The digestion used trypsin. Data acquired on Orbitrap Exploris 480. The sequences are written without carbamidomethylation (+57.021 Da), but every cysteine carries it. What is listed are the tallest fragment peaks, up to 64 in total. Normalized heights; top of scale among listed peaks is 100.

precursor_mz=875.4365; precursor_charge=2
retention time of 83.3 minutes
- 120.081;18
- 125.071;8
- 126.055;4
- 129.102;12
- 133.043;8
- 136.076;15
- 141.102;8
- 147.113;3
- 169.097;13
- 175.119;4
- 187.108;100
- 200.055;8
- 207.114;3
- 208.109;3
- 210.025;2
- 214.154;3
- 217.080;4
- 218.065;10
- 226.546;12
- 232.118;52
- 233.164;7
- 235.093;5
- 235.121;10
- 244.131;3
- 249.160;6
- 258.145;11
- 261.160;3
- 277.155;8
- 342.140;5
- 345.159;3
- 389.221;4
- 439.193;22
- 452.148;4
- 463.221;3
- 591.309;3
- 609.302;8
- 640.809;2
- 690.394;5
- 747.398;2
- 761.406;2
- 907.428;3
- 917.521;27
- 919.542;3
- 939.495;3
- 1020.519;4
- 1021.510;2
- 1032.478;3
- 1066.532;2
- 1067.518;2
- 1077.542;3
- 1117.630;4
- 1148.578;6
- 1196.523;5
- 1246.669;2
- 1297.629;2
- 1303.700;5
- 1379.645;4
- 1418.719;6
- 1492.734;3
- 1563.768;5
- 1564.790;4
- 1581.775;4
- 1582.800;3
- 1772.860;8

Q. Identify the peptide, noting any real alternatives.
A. FSLDKVGCLGACALAPA
Reliability: 0.99

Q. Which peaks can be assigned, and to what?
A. {"187.108": "y2", "258.145": "y3", "463.221": "b4", "591.309": "b5", "747.398": "b7", "907.428": "b8", "1020.519": "b9", "1077.542": "b10", "1148.578": "b11", "1379.645": "b13", "1492.734": "b14", "1563.768": "b15", "169.097": "y2-18", "207.114": "a2", "345.159": "int. CAL", "120.081": "imm F", "133.043": "imm C(cam)"}

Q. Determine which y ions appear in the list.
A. y2 and y3.

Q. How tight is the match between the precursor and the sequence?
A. Error -0.3 ppm vs. calculated m/z 875.4368.

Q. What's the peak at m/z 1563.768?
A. What appears at m/z 1563.768 is b15, namely the first 15 residues (FSLDKVGCLGACALA), charge 1+.

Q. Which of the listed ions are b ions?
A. b4, b5, b7, b8, b9, b10, b11, b13, b14 and b15.